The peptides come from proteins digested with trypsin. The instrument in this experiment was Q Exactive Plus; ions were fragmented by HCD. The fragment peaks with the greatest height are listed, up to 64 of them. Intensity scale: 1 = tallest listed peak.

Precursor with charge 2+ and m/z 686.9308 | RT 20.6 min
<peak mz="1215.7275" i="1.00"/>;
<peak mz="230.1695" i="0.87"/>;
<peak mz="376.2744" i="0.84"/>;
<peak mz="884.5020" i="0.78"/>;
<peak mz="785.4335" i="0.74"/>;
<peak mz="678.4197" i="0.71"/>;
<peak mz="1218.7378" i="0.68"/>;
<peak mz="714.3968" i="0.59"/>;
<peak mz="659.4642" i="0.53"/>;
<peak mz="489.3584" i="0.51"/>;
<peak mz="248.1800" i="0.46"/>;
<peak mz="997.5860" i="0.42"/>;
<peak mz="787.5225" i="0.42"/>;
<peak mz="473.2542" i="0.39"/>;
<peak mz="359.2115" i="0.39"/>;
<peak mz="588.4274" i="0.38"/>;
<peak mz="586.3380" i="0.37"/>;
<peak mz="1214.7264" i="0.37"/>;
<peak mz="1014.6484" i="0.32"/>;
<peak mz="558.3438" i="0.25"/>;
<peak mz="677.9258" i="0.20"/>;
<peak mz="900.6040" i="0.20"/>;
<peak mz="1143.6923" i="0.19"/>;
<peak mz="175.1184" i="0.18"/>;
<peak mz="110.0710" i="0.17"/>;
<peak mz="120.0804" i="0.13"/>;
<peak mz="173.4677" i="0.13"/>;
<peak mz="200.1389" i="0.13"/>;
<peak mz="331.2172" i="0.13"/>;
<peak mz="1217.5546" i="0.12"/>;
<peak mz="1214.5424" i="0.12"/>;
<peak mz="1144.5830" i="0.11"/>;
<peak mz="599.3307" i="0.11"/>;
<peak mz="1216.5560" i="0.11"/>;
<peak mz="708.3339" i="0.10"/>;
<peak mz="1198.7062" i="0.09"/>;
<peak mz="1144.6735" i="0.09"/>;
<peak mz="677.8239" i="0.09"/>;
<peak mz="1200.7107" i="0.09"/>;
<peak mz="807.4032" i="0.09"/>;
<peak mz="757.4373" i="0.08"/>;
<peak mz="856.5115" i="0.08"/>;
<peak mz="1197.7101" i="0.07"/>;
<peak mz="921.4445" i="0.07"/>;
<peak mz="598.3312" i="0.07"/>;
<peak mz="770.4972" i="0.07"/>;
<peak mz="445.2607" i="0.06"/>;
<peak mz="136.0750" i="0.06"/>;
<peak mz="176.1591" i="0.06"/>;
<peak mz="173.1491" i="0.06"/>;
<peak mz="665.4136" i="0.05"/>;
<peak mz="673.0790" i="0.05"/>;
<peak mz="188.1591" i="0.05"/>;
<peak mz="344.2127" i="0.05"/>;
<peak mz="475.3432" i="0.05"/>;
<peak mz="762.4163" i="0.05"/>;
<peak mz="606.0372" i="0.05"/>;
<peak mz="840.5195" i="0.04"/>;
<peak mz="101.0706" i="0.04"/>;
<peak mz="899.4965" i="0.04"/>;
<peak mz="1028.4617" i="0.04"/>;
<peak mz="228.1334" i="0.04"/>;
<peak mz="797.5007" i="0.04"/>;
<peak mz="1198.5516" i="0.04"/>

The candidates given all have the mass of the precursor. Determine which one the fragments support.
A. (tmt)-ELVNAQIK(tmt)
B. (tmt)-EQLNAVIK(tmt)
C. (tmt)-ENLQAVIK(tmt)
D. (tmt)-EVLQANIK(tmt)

C, that is, (tmt)-ENLQAVIK(tmt). b and y ions with a match: 6 for A, 10 for B, 14 for C and 6 for D.

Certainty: almost certain
Assignments:
101.07: imm Q
200.14: int. NL-28
228.13: int. NL
230.17: tag ion
331.22: a1
359.21: b1
376.27: y1
445.26: a2
473.25: b2
489.36: y2
558.34: a3
586.34: b3
588.43: y3
659.46: y4
677.93: prec-18(2+)
678.42: prec-17(2+)
714.40: b4
757.44: a5
770.50: y5-17
785.43: b5
787.52: y5
856.51: a6
884.50: b6
900.60: y6
997.59: b7
1014.65: y7
Likely co-fragmented peptide: (tmt)-NC(cam)GFVNFER [z=2] - y1 175.12, b4 708.33, b5 807.40, b6 921.44, y8 1028.46